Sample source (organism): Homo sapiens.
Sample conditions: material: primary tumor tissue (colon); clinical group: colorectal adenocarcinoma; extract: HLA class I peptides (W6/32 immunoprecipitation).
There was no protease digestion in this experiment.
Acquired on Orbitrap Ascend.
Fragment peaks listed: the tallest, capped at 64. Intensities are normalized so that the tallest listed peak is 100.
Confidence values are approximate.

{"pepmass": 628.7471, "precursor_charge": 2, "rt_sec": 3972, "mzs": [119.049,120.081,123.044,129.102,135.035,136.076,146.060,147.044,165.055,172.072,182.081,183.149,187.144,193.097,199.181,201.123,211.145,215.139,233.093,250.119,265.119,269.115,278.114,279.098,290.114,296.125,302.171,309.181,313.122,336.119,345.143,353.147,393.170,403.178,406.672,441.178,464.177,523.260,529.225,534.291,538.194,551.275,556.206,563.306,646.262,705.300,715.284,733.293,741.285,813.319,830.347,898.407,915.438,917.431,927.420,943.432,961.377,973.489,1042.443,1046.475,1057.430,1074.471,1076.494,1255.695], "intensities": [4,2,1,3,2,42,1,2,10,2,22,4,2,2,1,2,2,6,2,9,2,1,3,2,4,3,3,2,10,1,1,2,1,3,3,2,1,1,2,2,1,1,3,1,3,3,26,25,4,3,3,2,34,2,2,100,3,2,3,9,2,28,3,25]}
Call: NYYDQGYGNY (confidence 99%)
PTMs: none; Molecular formula: C57H69N13O20; Intensity explained: 22%; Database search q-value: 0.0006; Protein match: Heterogeneous nuclear ribonucleoprotein D-like (HNRNPDL, O14979); Observed mass: 1255.480 Da; Stretches of unproven order: N1-Y2, Q5-G6
Peak assignments:
| m/z | ion |
|---|---|
| 182.081 | y1 |
| 296.125 | y2 |
| 353.147 | y3 |
| 278.114 | b2 |
| 441.178 | b3 |
| 556.206 | b4 |
| 741.285 | b6 |
| 961.377 | b8 |
| 279.098 | y2-NH3 |
| 336.119 | y3-NH3 |
| 538.194 | b4-H2O |
| 250.119 | a2 |
| 464.177 | int. YDQG |
| 136.076 | imm. Y |
Probably mixed in: RMDENSPLMY (2+, m/z 628.28): y2 313.122, b3 403.178, y4 523.260, b5 646.262, b6 733.293, b7 830.347, b8 943.432, b9 1074.471